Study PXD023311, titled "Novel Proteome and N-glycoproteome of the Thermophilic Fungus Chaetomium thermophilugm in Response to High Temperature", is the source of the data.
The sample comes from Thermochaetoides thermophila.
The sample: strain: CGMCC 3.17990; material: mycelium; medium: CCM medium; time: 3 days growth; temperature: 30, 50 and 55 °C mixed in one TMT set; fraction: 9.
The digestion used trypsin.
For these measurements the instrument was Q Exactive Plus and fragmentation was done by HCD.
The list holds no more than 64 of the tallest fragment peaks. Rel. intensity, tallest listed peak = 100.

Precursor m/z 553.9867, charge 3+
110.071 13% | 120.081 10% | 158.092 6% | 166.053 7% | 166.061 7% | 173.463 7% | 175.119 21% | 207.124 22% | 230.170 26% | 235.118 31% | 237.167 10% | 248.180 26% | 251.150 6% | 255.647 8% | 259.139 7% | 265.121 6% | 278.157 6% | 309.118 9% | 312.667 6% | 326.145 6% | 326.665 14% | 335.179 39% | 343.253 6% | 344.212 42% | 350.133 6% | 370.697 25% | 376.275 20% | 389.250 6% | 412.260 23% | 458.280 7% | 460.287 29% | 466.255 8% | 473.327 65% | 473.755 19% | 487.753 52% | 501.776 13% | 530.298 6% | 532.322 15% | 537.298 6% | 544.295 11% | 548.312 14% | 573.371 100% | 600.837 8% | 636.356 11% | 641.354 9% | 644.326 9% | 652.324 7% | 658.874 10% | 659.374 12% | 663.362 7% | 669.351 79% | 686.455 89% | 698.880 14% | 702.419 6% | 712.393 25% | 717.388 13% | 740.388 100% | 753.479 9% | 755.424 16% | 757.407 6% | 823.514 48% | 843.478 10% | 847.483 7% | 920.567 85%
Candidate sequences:
  [TMT6plex]-NPNNAPHILALTR, very strong, 99%
Calculated monoisotopic mass: 1658.9419 Da | Precursor mass error: -2.2 ppm | Intensity explained: 68% | Observed mass: 1658.938 Da
Peak identities:
110.071 13% Imm-H | 120.081 10% none | 158.092 6% y1-NH3 | 166.053 7% none | 166.061 7% none | 173.463 7% none | 175.119 21% y1 | 207.124 22% internal PH-CO | 230.170 26% tag ion | 235.118 31% internal PH | 237.167 10% none | 248.180 26% none | 251.150 6% internal HI | 255.647 8% none | 259.139 7% y2-NH3 | 265.121 6% none | 278.157 6% none | 309.118 9% none | 312.667 6% none | 326.145 6% internal PNN | 326.665 14% none | 335.179 39% none | 343.253 6% none | 344.212 42% b1 | 350.133 6% none | 370.697 25% none | 376.275 20% none | 389.250 6% y3 | 412.260 23% y7++ | 458.280 7% none | 460.287 29% y4 | 466.255 8% none | 473.327 65% none | 473.755 19% none | 487.753 52% b7++ | 501.776 13% none | 530.298 6% none | 532.322 15% internal PHILA | 537.298 6% b3-H2O | 544.295 11% b8++ | 548.312 14% parent-NH3+++ | 573.371 100% y5 | 600.837 8% b9++ | 636.356 11% b10++ | 641.354 9% a4 | 644.326 9% none | 652.324 7% b4-NH3 | 658.874 10% y12++ | 659.374 12% y12++ M+1 | 663.362 7% none | 669.351 79% b4 | 686.455 89% y6 | 698.880 14% none | 702.419 6% none | 712.393 25% a5 | 717.388 13% none | 740.388 100% b5 | 753.479 9% none | 755.424 16% none | 757.407 6% none | 823.514 48% y7 | 843.478 10% none | 847.483 7% none | 920.567 85% y8